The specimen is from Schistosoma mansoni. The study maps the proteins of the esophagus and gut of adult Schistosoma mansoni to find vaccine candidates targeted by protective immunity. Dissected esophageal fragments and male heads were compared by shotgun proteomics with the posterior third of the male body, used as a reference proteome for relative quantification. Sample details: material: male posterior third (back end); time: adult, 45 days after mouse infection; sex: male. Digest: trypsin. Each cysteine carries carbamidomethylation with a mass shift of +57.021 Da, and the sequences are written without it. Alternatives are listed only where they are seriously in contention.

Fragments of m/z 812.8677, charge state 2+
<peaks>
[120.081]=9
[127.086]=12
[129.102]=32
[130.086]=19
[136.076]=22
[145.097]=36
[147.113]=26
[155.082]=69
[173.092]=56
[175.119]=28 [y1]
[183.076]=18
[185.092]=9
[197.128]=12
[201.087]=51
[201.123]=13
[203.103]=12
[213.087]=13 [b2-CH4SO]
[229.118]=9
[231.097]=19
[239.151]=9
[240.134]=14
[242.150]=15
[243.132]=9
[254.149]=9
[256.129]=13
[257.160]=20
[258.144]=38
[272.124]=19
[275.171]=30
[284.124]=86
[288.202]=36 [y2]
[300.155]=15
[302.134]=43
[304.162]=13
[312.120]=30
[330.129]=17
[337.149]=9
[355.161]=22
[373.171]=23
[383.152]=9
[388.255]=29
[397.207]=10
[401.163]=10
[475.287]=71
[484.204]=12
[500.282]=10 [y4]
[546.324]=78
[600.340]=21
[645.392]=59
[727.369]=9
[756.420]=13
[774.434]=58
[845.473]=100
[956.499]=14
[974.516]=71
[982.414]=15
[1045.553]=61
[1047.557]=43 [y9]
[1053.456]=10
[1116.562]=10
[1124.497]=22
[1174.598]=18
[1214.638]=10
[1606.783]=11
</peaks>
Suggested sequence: M[Oxidation]EDDAPLEAHPDLR
Certainty: 0.90
Theoretical neutral mass: 1623.7199 Da | Intensity explained: 8% | Bond coverage: 4 of 13 | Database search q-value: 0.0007 | Taxon: Schistosoma mansoni | Precursor neutral mass: 1623.721 Da | Residues the ladder does not order: M1-A5, P6-H10, P11-D12